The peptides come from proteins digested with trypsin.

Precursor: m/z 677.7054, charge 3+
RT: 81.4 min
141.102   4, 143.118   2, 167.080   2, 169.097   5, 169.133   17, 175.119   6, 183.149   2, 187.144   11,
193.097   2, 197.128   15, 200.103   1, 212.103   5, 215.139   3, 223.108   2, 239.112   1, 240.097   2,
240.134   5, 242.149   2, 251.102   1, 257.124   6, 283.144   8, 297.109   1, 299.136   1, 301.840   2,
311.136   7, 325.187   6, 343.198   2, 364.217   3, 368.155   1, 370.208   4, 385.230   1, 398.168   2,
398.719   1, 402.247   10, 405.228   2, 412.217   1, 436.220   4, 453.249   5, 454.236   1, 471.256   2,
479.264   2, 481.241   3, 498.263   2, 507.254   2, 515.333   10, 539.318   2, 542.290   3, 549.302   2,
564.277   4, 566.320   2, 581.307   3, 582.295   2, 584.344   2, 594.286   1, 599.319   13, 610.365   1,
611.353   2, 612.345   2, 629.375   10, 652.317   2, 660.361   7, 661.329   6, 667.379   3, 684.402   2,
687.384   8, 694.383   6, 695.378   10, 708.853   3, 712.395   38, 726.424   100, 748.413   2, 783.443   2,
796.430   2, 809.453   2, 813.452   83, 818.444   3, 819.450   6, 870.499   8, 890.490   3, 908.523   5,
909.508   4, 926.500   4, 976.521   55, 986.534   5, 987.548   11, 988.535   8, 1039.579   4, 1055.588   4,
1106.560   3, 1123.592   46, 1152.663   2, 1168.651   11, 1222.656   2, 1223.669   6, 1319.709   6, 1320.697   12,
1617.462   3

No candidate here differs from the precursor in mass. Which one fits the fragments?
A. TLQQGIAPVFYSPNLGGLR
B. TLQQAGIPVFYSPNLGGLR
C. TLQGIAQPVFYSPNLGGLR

Candidate B. Number of matched b and y ions: 18 for A, 20 for B and 18 for C.

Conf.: 0.99
Assignments: y1+ 175.119 | y4+ 402.247 | y5+ 515.333 | y6+ 629.375 | y7+ 726.424 | y8+ 813.452 | y9+ 976.521 | y10+ 1123.592 | y11+ 1222.656 | y12+ 1319.709 | y12++ 660.361 | b2+ 215.139 | b3+ 343.198 | b4+ 471.256 | b5+ 542.290 | b6+ 599.319 | b7+ 712.395 | b8+ 809.453 | b9+ 908.523 | b10+ 1055.588 | y6-NH3+ 612.345 | y8-NH3+ 796.430 | y8-NH3++ 398.719 | y10-NH3+ 1106.560 | b2-H2O+ 197.128 | b3-H2O+ 325.187 | b4-H2O+ 453.249 | b4-NH3+ 454.236 | b6-H2O+ 581.307 | b6-NH3+ 582.295 | b7-H2O+ 694.383 | b7-NH3+ 695.378 | a2+ 187.144 | a7+ 684.402 | internal QA 200.103 | internal PN 212.103 | internal YS-CO 223.108 | internal LQ 242.149 | internal YS 251.102 | internal QQ 257.124 | internal FY-CO 283.144 | internal SPN 299.136 | internal FY 311.136 | internal LQQ 370.208 | internal FYS 398.168 | internal SPNL 412.217